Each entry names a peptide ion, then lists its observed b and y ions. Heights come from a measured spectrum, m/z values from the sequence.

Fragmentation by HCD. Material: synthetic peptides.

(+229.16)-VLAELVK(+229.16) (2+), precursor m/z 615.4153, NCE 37
#1 329.239  100 "b1"
#2 376.276  60 "y1"
#3 442.323  53 "b2"
#4 475.344  32 "y2"
#5 513.360  29 "b3"
#6 588.428  28 "y3"
#7 642.402  49 "b4"
#8 717.471  23 "y4"
#9 755.486  35 "b5"
#10 788.508  42 "y5"
#11 854.555  24 "b6"
#12 901.592  53 "y6"

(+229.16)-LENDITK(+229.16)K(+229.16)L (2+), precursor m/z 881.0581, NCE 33
#1 343.254  30 "b1"
#2 472.297  52 "b2"
#3 489.360  22 "y2"
#4 530.878  54 "y5++"
#5 636.882  22 "b7++"
#6 645.413  26 "y7++"
#7 701.367  100 "b4"
#8 709.935  21 "y8++"
#9 815.511  99 "b8++"
#10 846.618  20 "y3"
#11 947.665  38 "y4"
#12 1060.749  68 "y5"
#13 1175.776  14 "y6"
#14 1272.756  16 "b7"
#15 1289.819  26 "y7"
#16 1418.862  20 "y8"

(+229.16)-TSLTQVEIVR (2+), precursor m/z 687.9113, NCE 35
#1 175.119  100 "y1"
#2 274.187  10 "y2"
#3 308.195  8 "y5++"
#4 331.218  27 "b1"
#5 372.224  14 "y6++"
#6 387.271  29 "y3"
#7 418.250  18 "b2"
#8 516.314  4 "y4"
#9 531.334  14 "b3"
#10 615.382  6 "y5"
#11 632.382  9 "b4"
#12 743.441  5 "y6"
#13 760.440  17 "b5"
#14 844.489  4 "y7"
#15 859.509  5 "b6"
#16 957.573  2 "y8"
#17 988.551  9 "b7"
#18 1044.605  3 "y9"
#19 1101.635  2 "b8"
#20 1200.704  3 "b9"

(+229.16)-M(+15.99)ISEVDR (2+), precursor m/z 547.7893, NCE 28
#1 175.119  100 "y1"
#2 290.146  2 "y2"
#3 377.206  8 "b1"
#4 389.214  27 "y3"
#5 490.290  6 "b2"
#6 518.257  4 "y4"
#7 605.289  3 "y5"
#8 706.364  20 "b4"
#9 718.373  6 "y6"
#10 805.433  9 "b5"
#11 920.460  37 "b6"

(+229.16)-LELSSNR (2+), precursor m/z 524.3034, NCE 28
#1 175.119  100 "y1"
#2 289.162  9 "y2"
#3 343.254  42 "b1"
#4 463.226  19 "y4"
#5 472.297  77 "b2"
#6 576.310  72 "y5"
#7 585.381  62 "b3"
#8 672.413  60 "b4"
#9 705.353  69 "y6"
#10 759.445  52 "b5"
#11 873.488  69 "b6"

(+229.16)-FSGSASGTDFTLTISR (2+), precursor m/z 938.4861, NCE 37
#1 175.119  51 "y1"
#2 262.151  14 "y2"
#3 375.235  7 "y3"
#4 377.239  47 "b1"
#5 464.271  25 "b2"
#6 476.283  13 "y4"
#7 521.292  15 "b3"
#8 589.367  8 "y5"
#9 608.324  28 "b4"
#10 679.361  30 "b5"
#11 690.414  8 "y6"
#12 766.393  21 "b6"
#13 823.415  12 "b7"
#14 837.483  100 "y7"
#15 924.462  13 "b8"
#16 952.510  7 "y8"
#17 1039.489  69 "b9"
#18 1053.557  3 "y9"
#19 1110.579  13 "y10"
#20 1186.558  13 "b10"
#21 1197.611  17 "y11"
#22 1268.648  11 "y12"
#23 1287.605  17 "b11"
#24 1355.680  9 "y13"
#25 1400.690  6 "b12"
#26 1412.702  16 "y14"
#27 1499.734  30 "y15"
#28 1501.737  4 "b13"
#29 1614.821  1 "b14"
#30 1701.853  7 "b15"

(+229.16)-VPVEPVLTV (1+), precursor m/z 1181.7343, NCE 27
#1 329.239  59 "b1"
#2 332.218  2 "y3"
#3 426.291  3 "b2"
#4 525.360  18 "b3"
#5 528.339  30 "y5"
#6 654.402  100 "b4"
#7 657.382  5 "y6"
#8 751.455  4 "b5"
#9 850.524  26 "b6"
#10 853.503  60 "y8"
#11 963.608  32 "b7"
#12 1064.655  18 "b8"

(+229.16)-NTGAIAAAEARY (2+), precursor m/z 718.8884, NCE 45
#1 182.081  4 "y1"
#2 338.182  7 "y2"
#3 344.213  35 "b1"
#4 409.219  38 "y3"
#5 445.261  10 "b2"
#6 502.282  34 "b3"
#7 573.319  100 "b4"
#8 609.299  4 "y5"
#9 680.336  4 "y6"
#10 686.403  48 "b5"
#11 751.373  6 "y7"
#12 757.441  38 "b6"
#13 828.478  15 "b7"
#14 864.457  3 "y8"
#15 899.515  4 "b8"
#16 992.516  3 "y10"
#17 1028.557  2 "b9"

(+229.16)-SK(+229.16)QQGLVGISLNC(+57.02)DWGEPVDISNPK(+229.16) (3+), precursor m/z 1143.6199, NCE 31
#1 317.202  2 "b1"
#2 376.276  15 "y1"
#3 465.792  5 "b4++"
#4 473.328  100 "y2"
#5 549.821  19 "y8++"
#6 550.845  18 "b6++"
#7 587.371  25 "y3"
#8 600.379  21 "b7++"
#9 628.890  32 "b8++"
#10 674.403  47 "y4"
#11 685.432  28 "b9++"
#12 728.948  21 "b10++"
#13 785.490  6 "b11++"
#14 787.488  30 "y5"
#15 802.519  4 "b3"
#16 842.512  14 "b12++"
#17 902.514  32 "y6"
#18 930.577  8 "b4"
#19 980.040  27 "b14++"
#20 987.599  4 "b5"
#21 1001.583  5 "y7"
#22 1073.080  6 "b15++"
#23 1098.636  100 "y8"
#24 1166.112  21 "b17++"
#25 1199.751  19 "b7"
#26 1227.678  7 "y9"
#27 1284.700  26 "y10"
#28 1314.171  4 "y22++"
#29 1369.857  16 "b9"

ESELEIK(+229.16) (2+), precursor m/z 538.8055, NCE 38
#1 217.082  13 "b2"
#2 346.124  15 "b3"
#3 376.276  100 "y1"
#4 459.209  3 "b4"
#5 489.360  88 "y2"
#6 618.402  65 "y3"
#7 731.486  24 "y4"
#8 860.529  4 "y5"

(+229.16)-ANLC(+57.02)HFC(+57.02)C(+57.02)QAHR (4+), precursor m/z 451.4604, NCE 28
#1 156.593  16 "y2++"
#2 175.119  68 "y1"
#3 192.111  8 "y3++"
#4 301.207  13 "b1"
#5 312.178  92 "y2"
#6 336.156  7 "y5++"
#7 372.492  9 "y8+++"
#8 383.215  100 "y3"
#9 413.216  48 "b5++"
#10 415.250  93 "b2"
#11 416.171  23 "y6++"
#12 486.750  40 "b6++"
#13 489.705  33 "y7++"
#14 501.545  10 "y11+++"
#15 511.274  22 "y4"
#16 528.334  62 "b3"
#17 558.235  78 "y8++"
#18 566.765  83 "b7++"
#19 638.250  22 "y9++"
#20 646.780  36 "b8++"
#21 671.304  17 "y5"
#22 688.365  39 "b4"
#23 710.810  15 "b9++"
#24 746.328  11 "b10++"
#25 831.335  15 "y6"
#26 978.403  10 "y7"

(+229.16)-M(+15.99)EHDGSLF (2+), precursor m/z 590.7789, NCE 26
#1 166.086  6 "y1"
#2 279.170  11 "y2"
#3 366.202  3 "y3"
#4 379.671  13 "b4++"
#5 408.181  22 "b5++"
#6 451.697  100 "b6++"
#7 506.248  7 "b2"
#8 508.239  70 "b7++"
#9 538.251  7 "y5"
#10 643.307  34 "b3"
#11 675.310  5 "y6"
#12 758.334  11 "b4"
#13 804.352  3 "y7"
#14 815.356  7 "b5"
#15 902.388  9 "b6"
#16 1015.472  4 "b7"